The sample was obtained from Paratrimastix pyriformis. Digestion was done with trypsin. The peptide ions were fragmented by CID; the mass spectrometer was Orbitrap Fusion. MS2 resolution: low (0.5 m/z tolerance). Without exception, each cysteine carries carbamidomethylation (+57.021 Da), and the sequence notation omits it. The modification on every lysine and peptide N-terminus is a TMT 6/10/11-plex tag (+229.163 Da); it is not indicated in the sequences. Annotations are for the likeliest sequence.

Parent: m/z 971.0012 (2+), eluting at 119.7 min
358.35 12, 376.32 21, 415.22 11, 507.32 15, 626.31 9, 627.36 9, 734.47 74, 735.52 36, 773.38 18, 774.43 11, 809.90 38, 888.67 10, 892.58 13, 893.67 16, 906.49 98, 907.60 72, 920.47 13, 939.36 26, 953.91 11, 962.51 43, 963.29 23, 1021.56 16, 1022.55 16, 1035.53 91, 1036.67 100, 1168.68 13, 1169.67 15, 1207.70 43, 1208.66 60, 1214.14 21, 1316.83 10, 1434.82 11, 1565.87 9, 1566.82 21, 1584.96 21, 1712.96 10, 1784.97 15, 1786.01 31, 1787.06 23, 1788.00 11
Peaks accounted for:
* 376.32 = y1 +K
* 507.32 = y2 +M
* 734.47 = y4 +NL
* 906.49 = y6 +GD
* 1021.56 = y7 +D
* 1168.68 = y8 +F
* 415.22 = b3 +GAG
* 626.31 = b5 +PN
* 773.38 = b6 +F
* 920.47 = b7 +F
* 1035.53 = b8 +D
* 1207.70 = b10 +GD
* 1434.82 = b12 +NL
* 1566.82 = y12-NH3
* 358.35 = b2 or y1-H2O
* 1565.87 = b13 or y12-H2O
* 735.52 = y4 isotope
* 774.43 = b6 isotope
* 907.60 = y6 isotope
Sequence: GAGPNFFDGDNLMK
Conf.: 0.99
Mods: only the fixed ones; Formula: C81[13C]8H135N19[15N]2O25S; Calculated mass: 1939.9868 Da; Explained intensity: 53%; Species: Paratrimastix pyriformis; Stretches of unproven order: G1-G3, P4-N5, G9-D10, N11-L12